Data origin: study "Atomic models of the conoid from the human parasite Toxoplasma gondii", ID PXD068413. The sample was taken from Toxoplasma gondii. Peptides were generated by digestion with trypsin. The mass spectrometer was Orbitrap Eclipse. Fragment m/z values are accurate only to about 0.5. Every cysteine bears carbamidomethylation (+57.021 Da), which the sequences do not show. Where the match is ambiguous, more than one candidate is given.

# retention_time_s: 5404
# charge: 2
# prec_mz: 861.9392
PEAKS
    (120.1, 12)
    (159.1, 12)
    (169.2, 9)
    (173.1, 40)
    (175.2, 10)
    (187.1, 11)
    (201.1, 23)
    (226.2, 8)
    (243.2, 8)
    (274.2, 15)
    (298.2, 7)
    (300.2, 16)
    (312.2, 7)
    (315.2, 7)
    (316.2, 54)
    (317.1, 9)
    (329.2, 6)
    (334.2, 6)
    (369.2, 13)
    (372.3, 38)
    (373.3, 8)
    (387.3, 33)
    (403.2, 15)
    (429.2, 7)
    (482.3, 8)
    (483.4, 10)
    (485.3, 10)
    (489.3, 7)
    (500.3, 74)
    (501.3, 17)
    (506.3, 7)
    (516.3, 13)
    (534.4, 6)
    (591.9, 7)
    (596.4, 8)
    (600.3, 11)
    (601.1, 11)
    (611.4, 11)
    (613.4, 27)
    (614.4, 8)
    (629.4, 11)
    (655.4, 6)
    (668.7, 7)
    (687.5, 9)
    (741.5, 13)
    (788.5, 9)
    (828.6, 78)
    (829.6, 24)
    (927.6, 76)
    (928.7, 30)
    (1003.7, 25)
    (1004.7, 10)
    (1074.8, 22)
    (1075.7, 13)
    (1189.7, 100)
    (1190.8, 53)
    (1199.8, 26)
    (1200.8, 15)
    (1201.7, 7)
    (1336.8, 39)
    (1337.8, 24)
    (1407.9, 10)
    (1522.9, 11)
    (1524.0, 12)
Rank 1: SIDAFN[Deamidated]FVSQLPEVR
ID confidence: highly likely
Alternative assignments: none in contention
Mods: deamidation on N6
Molecular formula: C78H119N19O25
Monoisotopic mass: 1721.8625 Da
Share of listed intensity explained: 73%
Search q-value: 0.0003
Observed mass: 1721.864 Da
Order taken from the database: S1-I2
Labelled peaks:
1189.7  y10
828.6  y7
927.6  y8
500.3  y4
316.2  b3
1190.8  y10 isotope
173.1  a2
1336.8  y11
387.3  b4
928.7  y8 isotope
613.4  y5
1337.8  y11 isotope
829.6  y7 isotope
201.1  b2
1074.8  y9
501.3  y4 isotope
403.2  y3
274.2  y2
741.5  y6
1075.7  y9 isotope
369.2  b4-H2O
516.3  b5-H2O
1524.0  y13 isotope
120.1  immonium F
1522.9  y13
483.4  y4-NH3
175.2  y1
1407.9  y12
614.4  y5 isotope
482.3  y4-H2O
596.4  y5-NH3
506.3  a5
298.2  b3-H2O
534.4  b5